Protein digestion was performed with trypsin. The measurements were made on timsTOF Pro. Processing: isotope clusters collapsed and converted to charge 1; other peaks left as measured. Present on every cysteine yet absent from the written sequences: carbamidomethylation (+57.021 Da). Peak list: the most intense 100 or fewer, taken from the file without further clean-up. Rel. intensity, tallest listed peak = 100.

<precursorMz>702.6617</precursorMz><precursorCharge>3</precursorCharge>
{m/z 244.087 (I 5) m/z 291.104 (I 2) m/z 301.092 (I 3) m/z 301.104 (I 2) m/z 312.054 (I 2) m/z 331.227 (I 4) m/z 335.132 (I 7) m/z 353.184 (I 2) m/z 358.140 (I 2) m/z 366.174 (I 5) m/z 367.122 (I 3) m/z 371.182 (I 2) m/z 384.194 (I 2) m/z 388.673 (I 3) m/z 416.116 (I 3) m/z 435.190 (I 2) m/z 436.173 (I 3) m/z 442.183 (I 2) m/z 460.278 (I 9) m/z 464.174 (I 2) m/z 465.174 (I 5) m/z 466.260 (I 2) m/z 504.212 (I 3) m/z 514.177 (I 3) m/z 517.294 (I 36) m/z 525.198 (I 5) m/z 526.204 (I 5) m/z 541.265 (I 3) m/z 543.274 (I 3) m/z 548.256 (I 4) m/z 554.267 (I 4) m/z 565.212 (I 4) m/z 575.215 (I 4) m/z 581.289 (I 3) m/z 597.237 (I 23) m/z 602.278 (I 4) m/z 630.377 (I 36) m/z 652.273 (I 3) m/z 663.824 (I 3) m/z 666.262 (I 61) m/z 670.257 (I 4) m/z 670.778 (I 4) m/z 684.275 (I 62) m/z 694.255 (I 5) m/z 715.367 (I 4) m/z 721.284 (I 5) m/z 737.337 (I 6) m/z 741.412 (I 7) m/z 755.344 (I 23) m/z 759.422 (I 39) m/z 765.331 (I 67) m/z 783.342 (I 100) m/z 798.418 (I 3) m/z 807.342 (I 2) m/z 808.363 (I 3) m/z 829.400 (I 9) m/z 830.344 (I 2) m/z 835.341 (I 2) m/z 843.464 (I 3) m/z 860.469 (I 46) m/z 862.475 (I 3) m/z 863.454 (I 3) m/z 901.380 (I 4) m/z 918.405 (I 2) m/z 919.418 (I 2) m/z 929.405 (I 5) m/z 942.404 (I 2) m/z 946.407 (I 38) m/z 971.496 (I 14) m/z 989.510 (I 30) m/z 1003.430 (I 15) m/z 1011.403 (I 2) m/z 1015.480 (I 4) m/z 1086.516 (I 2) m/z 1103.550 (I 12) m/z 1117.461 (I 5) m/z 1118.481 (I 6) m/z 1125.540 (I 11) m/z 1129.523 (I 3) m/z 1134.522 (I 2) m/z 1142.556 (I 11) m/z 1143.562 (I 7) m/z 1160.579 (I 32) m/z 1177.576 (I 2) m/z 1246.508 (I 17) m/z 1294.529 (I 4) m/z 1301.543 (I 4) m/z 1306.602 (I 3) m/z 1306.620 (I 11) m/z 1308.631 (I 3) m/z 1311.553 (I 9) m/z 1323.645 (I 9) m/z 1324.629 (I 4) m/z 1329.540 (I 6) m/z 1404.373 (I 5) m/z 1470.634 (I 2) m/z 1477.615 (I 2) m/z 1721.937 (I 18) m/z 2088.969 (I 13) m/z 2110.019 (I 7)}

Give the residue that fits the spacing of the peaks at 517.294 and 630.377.
The two peaks differ by 113.083; this matches leucine or isoleucine (L/I), residue mass 113.084.

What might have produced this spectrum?
HIDCASVYGNETEIGEALK
Assignment confidence: 99%
Alternative assignments: -

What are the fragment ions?
783.34 = b_7; 765.33 = b_7-H2O; 684.28 = b_6; 666.26 = b_6-H2O; 860.47 = y_8; 759.42 = y_7; 946.41 = b_8; 630.38 = y_6; 517.29 = y_5; 1160.58 = y_11; 989.51 = y_9; 755.34 = a_7; 597.24 = b_5; 1246.51 = b_11; 1003.43 = b_9; 971.50 = y_9-H2O; 1103.55 = y_10; 1142.56 = y_11-H2O; 1306.62 = y_12-NH3; 1323.65 = y_12; 460.28 = y_4; 741.41 = y_7-H2O; 1143.56 = y_11-H2O iso1; 335.13 = int. YGN; 1329.54 = b_12-H2O; 526.20 = b_4; 1117.46 = b_10; 366.17 = b_3; 331.23 = y_3; 543.27 = y_10-H2O²⁺; 919.42 = y_17-H2O²⁺; 464.17 = int. YGNE; 918.41 = a_8; 1086.52 = y_10-NH3

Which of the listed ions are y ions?
y3, y4, y5, y6, y7, y8, y9, y10, y11 and y12.

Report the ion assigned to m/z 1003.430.
m/z: 1003.430 | Ion: b_9 | Description: the first 9 residues (HIDCASVYG), charge 1+

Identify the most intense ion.
Peak at m/z 783.342, assigned b_7: the first 7 residues (HIDCASV), charge 1+.